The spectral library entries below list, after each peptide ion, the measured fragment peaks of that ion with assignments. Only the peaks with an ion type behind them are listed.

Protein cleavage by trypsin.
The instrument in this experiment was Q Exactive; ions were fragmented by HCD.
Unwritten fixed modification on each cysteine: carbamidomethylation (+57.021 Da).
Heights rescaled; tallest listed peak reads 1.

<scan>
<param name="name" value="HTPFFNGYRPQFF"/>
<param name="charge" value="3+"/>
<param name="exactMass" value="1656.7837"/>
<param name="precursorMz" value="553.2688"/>
<mass>120.081 136.076 166.086 211.119 217.133 221.103 226.118 239.113 245.128 254.161 262.118 313.154 377.192 455.239 465.224 483.234 538.266 602.307 612.292 630.303 664.318 673.326 694.365 857.428 914.450 1011.468 1028.494</mass>
<abundance>1.00 0.06 0.22 0.09 0.03 0.02 0.05 0.43 0.04 0.02 0.02 0.07 0.02 0.02 0.05 0.13 0.02 0.02 0.04 0.02 0.05 0.02 0.03 0.03 0.09 0.02 0.05</abundance>
<ann>"imm F" "imm Y" "y1" "a2" "int. PF-CO" "b2-H2O" "int. PQ" "b2" "int. PF" "int. RP" "int. FN" "y2" "int. GYR" "a4" "b4-H2O" "b4" "y4" "a5" "b5-H2O" "b5" "b11-H2O 2+" "b11 2+" "y5" "y6" "y7" "y8-NH3" "y8"</ann>
</scan>
Conf.: 99%

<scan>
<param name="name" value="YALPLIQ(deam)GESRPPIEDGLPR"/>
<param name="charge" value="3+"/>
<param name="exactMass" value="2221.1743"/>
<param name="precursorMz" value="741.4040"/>
<mass>157.134 175.119 183.149 185.129 207.113 211.144 215.139 235.108 243.134 245.077 255.145 272.172 324.228 348.192 442.278 445.245 453.271 497.273 552.270 557.304 618.839 625.671 663.366 683.363 711.871 767.387 776.392 832.934 889.477 929.496 938.003 993.538 994.543 1030.064</mass>
<abundance>0.17 0.09 0.41 0.09 0.47 0.45 0.04 0.80 0.04 0.03 0.12 0.05 0.12 0.06 0.47 0.04 0.05 0.04 0.03 0.06 0.13 0.14 0.03 0.03 0.35 0.06 0.46 0.52 0.23 0.04 1.00 0.15 0.17 0.04</abundance>
<ann>"int. AL-CO" "y1" "int. LP-CO" "int. AL" "a2" "int. LP" "int. IQ(deam)-CO" "b2" "int. IQ(deam)" "int. ED" "y2-NH3" "y2" "int. LPL" "b3" "y4" "b4" "int. PLIQ(deam)" "y9 2+" "int. PPIED" "y5" "y11 2+" "y17 3+" "y18 3+" "y12 2+" "y13 2+" "y14-H2O 2+" "y14 2+" "y15 2+" "y16 2+" "y17-NH3 2+" "y17 2+" "y9" "y18 2+" "y19 2+"</ann>
</scan>
Conf.: 99%